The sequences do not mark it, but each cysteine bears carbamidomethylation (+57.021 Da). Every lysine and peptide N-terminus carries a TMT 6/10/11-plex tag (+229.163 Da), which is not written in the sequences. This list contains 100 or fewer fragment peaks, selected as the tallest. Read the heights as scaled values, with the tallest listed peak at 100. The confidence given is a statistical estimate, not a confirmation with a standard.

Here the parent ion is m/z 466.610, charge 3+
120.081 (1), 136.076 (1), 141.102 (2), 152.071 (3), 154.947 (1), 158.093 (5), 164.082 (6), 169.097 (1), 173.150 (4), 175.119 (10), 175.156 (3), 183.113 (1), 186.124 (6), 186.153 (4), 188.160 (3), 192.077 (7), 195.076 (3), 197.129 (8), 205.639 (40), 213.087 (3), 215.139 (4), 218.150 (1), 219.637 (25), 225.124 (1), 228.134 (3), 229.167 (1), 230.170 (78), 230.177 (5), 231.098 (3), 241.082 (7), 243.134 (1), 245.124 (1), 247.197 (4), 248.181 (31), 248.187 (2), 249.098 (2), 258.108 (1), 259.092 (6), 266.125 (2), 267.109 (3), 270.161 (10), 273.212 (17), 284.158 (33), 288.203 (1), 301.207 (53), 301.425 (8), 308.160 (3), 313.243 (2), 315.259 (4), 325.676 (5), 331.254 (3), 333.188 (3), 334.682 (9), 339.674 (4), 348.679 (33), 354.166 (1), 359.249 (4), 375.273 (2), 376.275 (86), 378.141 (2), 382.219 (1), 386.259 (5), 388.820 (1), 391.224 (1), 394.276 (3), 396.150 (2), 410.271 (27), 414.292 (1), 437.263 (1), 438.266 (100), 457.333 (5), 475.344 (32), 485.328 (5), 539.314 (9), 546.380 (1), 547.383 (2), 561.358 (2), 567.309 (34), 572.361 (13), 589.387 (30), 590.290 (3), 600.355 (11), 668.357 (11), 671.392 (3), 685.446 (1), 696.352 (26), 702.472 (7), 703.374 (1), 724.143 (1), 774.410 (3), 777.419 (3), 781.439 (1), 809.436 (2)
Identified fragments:
- 376.275: y_1 +K
- 475.344: y_2 +V
- 589.387: y_3 +N
- 702.472: y_4 +L
- 301.207: b_1 +A
- 438.266: b_2 +H
- 219.637: b_2²⁺
- 567.309: b_3 +E
- 284.158: b_3²⁺
- 696.352: b_4 +E
- 348.679: b_4²⁺
- 809.436: b_5 +L
- 359.249: y_1-NH3
- 457.333: y_2-H2O
- 572.361: y_3-NH3
- 685.446: y_4-NH3
- 339.674: b_4-H2O²⁺
- 273.212: a_1
- 410.271: a_2
- 539.314: a_3
- 668.357: a_4
- 781.439: a_5
- 215.139: EL-CO internal
- 225.124: EL-H2O internal
- 228.134: LN internal
- 231.098: EE-CO internal
- 241.082: EE-H2O internal
- 243.134: EL internal
- 249.098: HE-H2O internal
- 259.092: EE internal
- 267.109: HE internal
- 378.141: HEE-H2O internal
- 396.150: HEE internal
- 230.170: whole tag
First choice: AHEELNVK 0.99
PTMs: only the fixed ones | Elemental formula: C56[13C]8H106N14[15N]2O18 | Monoisotopic mass: 1396.8080 Da | Share of listed intensity explained: 72% | Bond coverage: 7 of 7 | Protein: Intraflagellar transport protein 52 homolog (Ift52, Q62559) | Organism: Mus musculus | Precursor neutral mass: 1396.808 Da | Order taken from the database: none

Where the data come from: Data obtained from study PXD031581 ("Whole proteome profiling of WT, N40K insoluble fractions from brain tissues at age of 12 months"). The sample was obtained from Mus musculus. Recorded for this sample: run type: fraction series; material: hippocampus; time: 12 months of age; extract: RIPA-insoluble fraction (8 M urea, 2% SDS); tmt mix: wild type and N40K transgenic; fraction: 33. Cleaved with trypsin. Which instrument and fragmentation? Q Exactive HF and HCD.